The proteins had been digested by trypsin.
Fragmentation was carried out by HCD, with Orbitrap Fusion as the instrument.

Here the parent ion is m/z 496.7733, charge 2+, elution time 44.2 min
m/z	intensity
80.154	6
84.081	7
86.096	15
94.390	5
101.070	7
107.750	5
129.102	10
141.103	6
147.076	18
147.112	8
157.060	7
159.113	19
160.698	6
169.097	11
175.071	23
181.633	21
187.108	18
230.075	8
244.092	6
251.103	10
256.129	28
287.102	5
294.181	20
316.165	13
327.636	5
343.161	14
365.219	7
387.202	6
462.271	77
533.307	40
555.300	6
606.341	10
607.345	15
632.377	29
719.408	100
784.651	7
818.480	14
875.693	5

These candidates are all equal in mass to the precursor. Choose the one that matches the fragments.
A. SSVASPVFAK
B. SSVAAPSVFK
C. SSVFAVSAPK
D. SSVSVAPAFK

Candidate D. Matched ions (b and y): 5 for A, 5 for B, 4 for C and 9 for D.

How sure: secure
Peaks accounted for: 84.081 (immonium K-NH3), 129.102 (y1-H2O), 141.103 (internal AP-CO), 147.076 (a2), 147.112 (y1), 157.060 (b2-H2O), 159.113 (internal SV-CO), 169.097 (internal AP), 175.071 (b2), 187.108 (internal SV), 256.129 (b3-H2O), 294.181 (y2), 316.165 (internal PAF), 343.161 (b4-H2O), 365.219 (y3), 387.202 (internal APAF), 462.271 (y4), 533.307 (y5), 632.377 (y6), 719.408 (y7), 818.480 (y8)